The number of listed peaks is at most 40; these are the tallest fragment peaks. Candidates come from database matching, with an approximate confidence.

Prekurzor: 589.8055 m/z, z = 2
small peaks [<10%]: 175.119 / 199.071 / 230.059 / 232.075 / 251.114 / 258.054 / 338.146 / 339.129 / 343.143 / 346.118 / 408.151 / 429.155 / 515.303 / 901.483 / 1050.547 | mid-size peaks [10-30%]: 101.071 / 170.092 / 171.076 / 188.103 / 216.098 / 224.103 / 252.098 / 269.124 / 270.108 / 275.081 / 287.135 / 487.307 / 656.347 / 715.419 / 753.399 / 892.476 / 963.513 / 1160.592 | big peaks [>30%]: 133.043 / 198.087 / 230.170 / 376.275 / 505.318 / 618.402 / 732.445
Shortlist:
- QSAC(+57.02)NLEK(+229.16) (99%)
Calculated monoisotopic mass: 1177.5964 Da
Bond coverage: 7 of 7
Protein match: Myosin-9 (MYH9, P35579)
Observed mass: 1177.596 Da
Labelled peaks: 505.318 y2 | 376.275 y1 | 618.402 y3 | 230.170 tag ion | 732.445 y4 | 133.043 imm(C(cam)) | 198.087 b2-H2O | 287.135 b3 | 892.476 y5 | 487.307 y2-H2O | 275.081 internal C(+57.02)N | 216.098 b2 | 269.124 b3-H2O | 963.513 y6 | 715.419 y4-NH3 | 270.108 b3-NH3 | 188.103 a2 | 101.071 a1 | 232.075 internal AC(+57.02) | 199.071 b2-NH3 | 346.118 internal AC(+57.02)N | 429.155 b4-H2O | 1050.547 y7

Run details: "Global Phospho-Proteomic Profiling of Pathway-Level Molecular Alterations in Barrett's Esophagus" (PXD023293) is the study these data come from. The sample under study is from Homo sapiens. Recorded for this sample: material: esophageal biopsy; multiplexed: Barrett's esophagus, paired adjacent normal and non-Barrett's control biopsies. The enzyme used for digestion was trypsin. Run on Q Exactive HF-X. Peaks come from MaxQuant's processed lists, in which most multiply charged fragments are given as 1+.